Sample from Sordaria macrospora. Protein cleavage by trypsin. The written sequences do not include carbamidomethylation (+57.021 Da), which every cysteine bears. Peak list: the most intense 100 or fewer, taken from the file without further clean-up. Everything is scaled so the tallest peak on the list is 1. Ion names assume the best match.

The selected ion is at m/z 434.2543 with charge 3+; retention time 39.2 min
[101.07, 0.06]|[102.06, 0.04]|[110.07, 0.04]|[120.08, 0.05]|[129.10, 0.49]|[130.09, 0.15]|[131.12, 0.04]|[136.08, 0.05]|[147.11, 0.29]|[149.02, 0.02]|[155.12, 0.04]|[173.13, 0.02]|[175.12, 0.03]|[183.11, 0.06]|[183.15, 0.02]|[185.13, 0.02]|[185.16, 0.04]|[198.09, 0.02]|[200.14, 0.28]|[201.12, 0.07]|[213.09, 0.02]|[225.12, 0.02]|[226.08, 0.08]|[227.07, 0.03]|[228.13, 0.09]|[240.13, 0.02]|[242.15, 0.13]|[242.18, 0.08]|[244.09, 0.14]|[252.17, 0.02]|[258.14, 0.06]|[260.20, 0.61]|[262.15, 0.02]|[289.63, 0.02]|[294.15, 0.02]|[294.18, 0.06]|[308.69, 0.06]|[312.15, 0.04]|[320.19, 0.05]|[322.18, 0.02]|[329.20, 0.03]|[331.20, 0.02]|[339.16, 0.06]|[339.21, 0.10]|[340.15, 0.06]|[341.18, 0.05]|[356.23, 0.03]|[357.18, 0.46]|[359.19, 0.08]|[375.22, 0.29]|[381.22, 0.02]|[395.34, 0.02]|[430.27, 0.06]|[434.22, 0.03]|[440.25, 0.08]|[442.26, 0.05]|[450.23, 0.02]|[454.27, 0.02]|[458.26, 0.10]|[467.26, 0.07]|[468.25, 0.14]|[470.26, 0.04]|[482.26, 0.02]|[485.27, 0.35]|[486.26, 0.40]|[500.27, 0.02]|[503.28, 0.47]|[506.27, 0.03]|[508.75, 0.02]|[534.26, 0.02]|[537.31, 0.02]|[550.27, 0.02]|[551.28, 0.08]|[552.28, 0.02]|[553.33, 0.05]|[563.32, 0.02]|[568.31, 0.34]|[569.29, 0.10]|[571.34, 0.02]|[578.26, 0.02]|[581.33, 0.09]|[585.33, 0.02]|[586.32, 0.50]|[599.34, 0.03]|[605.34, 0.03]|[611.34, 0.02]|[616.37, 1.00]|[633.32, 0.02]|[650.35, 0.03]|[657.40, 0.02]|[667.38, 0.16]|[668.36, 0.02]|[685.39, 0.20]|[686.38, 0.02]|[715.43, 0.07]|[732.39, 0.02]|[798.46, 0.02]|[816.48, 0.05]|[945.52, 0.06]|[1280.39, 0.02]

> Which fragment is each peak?
* 147.11 = y1+
* 260.20 = y2+
* 375.22 = y3+
* 503.28 = y4+
* 616.37 = y5+
* 308.69 = y5++
* 715.43 = y6+
* 816.48 = y7+
* 945.52 = y8+
* 537.31 = y9++
* 228.13 = b2+
* 356.23 = b3+
* 485.27 = b4+
* 586.32 = b5+
* 685.39 = b6+
* 798.46 = b7+
* 129.10 = y1-H2O+
* 130.09 = y1-NH3+
* 242.18 = y2-H2O+
* 486.26 = y4-NH3+
* 599.34 = y5-NH3+
* 339.21 = b3-NH3+
* 467.26 = b4-H2O+
* 468.25 = b4-NH3+
* 568.31 = b5-H2O+
* 569.29 = b5-NH3+
* 667.38 = b6-H2O+
* 668.36 = b6-NH3+
* 200.14 = a2+
* 657.40 = a6+
* 173.13 = TV-CO internal
* 183.11 = TV-H2O internal
* 201.12 = TV internal
* 240.13 = KE-H2O internal
* 242.15 = LQ internal
* 244.09 = QD internal
* 258.14 = KE internal
* 341.18 = KET-H2O internal
* 357.18 = LQD internal
* 359.19 = KET internal
* 442.26 = TVLQ internal
* 458.26 = KETV internal
* 470.26 = LQDL internal
* 102.06 = imm(E)

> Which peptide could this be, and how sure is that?
NLKETVLQDLK (almost certain, 99%)

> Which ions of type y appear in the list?
y1, y2, y3, y4, y5, y6, y7, y8 and y9.

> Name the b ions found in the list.
b2, b3, b4, b5, b6 and b7.

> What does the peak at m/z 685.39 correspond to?
Peak m/z 685.39 -> b6+: the first 6 residues (NLKETV), charge 1+.